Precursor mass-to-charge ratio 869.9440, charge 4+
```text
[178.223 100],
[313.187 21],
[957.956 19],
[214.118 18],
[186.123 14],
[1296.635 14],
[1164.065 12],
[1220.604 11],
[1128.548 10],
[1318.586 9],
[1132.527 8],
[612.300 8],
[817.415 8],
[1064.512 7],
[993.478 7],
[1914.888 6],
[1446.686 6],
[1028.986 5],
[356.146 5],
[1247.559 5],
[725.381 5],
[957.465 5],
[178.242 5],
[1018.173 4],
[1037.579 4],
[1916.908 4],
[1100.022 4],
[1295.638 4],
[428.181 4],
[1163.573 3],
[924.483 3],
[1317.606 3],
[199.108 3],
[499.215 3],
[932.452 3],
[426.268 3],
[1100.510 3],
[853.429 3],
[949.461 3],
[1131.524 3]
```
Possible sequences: {"NVVLPTGGDAIIAGAAAAPEEIKADAEN[Deamidated]GEAGEARK": "98%"}
PTMs: deamidation on N28
Precursor error: +1.1 ppm
Share of listed intensity explained: 56%
Bond coverage: 19 of 35
Measured neutral mass: 3475.747 Da
Stretches of unproven order: N1-V2, P5-D9, P19-I22, A26-E27, G29-K36
What each peak is:
mz,ion
817.415,y8
932.452,y9 +N[Deamidated]
1132.527,y11 +AE
1247.559,y12 +D
1318.586,y13 +A
1446.686,y14 +K
1914.888,y18
957.956,y18++
993.478,y19++ +A
1028.986,y20++ +A
1064.512,y21++ +A
1100.022,y22++ +A
1128.548,y23++ +G
1164.065,y24++ +A
1220.604,y25++ +I
214.118,b2 +NV
313.187,b3 +V
426.268,b4 +L
853.429,b9
924.483,b10 +A
1037.579,b11 +I
949.461,y18-NH3++
186.123,a2
199.108,PT internal
356.146,PEE internal
428.181,PTGGD internal
499.215,PTGGDA internal

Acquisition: Source species: Arabidopsis thaliana. The study asks whether the Arabidopsis histone chaperone ASF1 works with the HIRA (H3.3) or CAF-1 (H3.1) deposition pathway. Immunoprecipitation-mass spectrometry of tagged ASF1A and ASF1B from inflorescences identified interacting proteins, alongside genetic, chromatin and transcriptomic analyses of asf1 mutants. Sample conditions: strain: Col-0; method: IP-MS, 140 min gradient, Orbitrap. Proteolytic enzyme: trypsin. Peptides were fragmented with HCD.